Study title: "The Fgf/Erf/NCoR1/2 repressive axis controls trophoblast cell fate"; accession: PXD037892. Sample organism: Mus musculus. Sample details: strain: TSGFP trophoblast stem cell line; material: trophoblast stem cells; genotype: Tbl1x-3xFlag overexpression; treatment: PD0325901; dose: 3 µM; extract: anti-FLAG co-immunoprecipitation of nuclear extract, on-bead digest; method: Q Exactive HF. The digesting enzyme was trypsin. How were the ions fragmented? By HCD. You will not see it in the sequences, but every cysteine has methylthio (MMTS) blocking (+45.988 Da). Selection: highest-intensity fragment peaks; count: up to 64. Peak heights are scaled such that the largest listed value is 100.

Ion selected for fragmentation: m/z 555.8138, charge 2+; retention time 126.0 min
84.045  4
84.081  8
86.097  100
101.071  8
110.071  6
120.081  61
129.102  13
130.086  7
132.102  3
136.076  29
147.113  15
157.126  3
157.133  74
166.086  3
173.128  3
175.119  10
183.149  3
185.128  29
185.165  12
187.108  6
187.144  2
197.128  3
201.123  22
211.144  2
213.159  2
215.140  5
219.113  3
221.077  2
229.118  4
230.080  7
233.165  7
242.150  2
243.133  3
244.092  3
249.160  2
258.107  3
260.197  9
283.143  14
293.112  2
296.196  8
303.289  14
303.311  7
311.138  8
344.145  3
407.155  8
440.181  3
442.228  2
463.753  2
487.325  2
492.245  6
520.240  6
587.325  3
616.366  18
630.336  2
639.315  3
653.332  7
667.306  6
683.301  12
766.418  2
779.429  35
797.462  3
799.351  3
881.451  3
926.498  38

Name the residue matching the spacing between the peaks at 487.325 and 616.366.
The gap is 129.041, which matches glutamate (E), residue mass 129.043.

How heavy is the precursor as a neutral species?
By the relation M = (m/z − 1.00728) × 2, M is 1109.613 Da.

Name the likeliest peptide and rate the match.
1. ALFYENIIK (very strong)

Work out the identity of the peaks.
y1: 147.113
y2: 260.197
y4: 487.325
y5: 616.366
y6: 779.429
y7: 926.498
y7²⁺: 463.753
b2: 185.128
y1-H2O: 129.102
y1-NH3: 130.086
a2: 157.133
internal-EN: 244.092
internal-FY-CO: 283.143
internal-YE: 293.112
internal-FY: 311.138
internal-YEN: 407.155
internal-FYE: 440.181
internal-YENI: 520.240
imm(E-H2O): 84.045
imm(K-NH3): 84.081
imm(L/I): 86.097
imm(F): 120.081
imm(Y): 136.076

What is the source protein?
Dedicator of cytokinesis protein 5 (Dock5, B2RY04), residues 1346 to 1354.

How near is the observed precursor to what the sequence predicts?
Calculation gives m/z 555.8133, hence an error of +0.9 ppm.

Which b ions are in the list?
b2.

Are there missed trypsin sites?
The peptide contains none.